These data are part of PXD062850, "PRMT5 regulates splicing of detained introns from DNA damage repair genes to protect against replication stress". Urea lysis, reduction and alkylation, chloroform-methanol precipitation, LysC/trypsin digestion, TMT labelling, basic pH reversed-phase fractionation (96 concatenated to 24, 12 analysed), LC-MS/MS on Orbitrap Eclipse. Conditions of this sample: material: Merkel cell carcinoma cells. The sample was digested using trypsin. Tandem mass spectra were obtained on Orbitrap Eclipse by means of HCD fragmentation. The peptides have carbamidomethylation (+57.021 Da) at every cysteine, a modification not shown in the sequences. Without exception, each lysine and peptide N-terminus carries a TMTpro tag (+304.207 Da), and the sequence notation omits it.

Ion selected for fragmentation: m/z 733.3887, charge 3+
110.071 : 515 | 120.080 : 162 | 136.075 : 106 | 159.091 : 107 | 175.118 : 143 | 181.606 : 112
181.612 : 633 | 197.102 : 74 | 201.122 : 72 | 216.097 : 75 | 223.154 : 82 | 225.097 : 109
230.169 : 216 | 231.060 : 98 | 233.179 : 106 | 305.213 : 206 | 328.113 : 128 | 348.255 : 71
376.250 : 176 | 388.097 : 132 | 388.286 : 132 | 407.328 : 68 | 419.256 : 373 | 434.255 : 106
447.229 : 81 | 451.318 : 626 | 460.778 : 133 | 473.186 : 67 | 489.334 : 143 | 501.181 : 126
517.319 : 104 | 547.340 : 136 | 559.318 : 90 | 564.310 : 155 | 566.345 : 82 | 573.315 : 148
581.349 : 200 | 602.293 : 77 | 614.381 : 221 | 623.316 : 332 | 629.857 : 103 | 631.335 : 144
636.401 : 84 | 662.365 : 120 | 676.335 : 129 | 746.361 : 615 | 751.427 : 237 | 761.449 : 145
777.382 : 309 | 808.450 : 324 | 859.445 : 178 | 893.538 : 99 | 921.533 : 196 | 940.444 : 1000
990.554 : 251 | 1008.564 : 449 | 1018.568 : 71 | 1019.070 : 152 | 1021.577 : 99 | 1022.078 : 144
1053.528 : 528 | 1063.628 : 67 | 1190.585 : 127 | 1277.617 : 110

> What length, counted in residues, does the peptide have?
It has 17 residues.

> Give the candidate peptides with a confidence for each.
ALFDGLSHIYTTQGQSR
Certainty: very high
Not ruled out: n/a

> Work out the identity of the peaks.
[(110.071, "imm H"), (120.080, "imm F"), (136.075, "imm Y"), (175.118, "y1"), (197.102, "int(SH-CO)"), (201.122, "int(LS)"), (216.097, "int(QS)"), (225.097, "int(SH)"), (305.213, "whole tag"), (348.255, "a1"), (376.250, "b1"), (447.229, "y4"), (489.334, "b2"), (564.310, "b8-H2O^2"), (573.315, "b8^2"), (629.857, "b9^2"), (636.401, "b3"), (676.335, "y6"), (751.427, "b4"), (777.382, "y7"), (808.450, "b5"), (893.538, "a6"), (921.533, "b6"), (940.444, "y8"), (990.554, "b7-H2O"), (1008.564, "b7"), (1053.528, "y9"), (1190.585, "y10"), (1277.617, "y11")]

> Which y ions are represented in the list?
y1, y4, y6, y7, y8, y9, y10 and y11.

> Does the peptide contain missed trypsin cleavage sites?
Missed cleavages: none.